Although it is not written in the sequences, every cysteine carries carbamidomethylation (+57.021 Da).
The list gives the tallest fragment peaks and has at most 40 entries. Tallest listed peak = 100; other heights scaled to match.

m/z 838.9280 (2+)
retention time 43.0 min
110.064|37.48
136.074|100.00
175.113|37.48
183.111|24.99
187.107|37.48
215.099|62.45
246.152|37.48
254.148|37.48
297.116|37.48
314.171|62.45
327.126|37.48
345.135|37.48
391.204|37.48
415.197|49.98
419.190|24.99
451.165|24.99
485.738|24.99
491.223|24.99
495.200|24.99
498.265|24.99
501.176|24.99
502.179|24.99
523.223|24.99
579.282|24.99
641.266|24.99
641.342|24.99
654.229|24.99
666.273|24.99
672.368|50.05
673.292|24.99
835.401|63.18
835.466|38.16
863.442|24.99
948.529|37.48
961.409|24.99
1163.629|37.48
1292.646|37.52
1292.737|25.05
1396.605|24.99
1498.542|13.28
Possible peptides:
1. VDVAESQIYPLSEAR (confidence 99%)
Modified residues: none
Elemental formula: C73H117N19O26
Mass error: -0.2 ppm
Share of listed intensity explained: 46%
Backbone bonds with an ion: 9 of 14
Neutral mass: 1675.841 Da
Marked peaks: 136.074 Imm-Y; 835.401 y7+; 215.099 b2+; 314.171 b3+; 672.368 y6+; 1292.646 y11+; 175.113 y1+; 187.107 a2+; 246.152 y2+; 327.126 internal-ESQ-H2O; 345.135 internal-ESQ; 948.529 y8+; 1163.629 y10+

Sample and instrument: The digest was prepared with trypsin.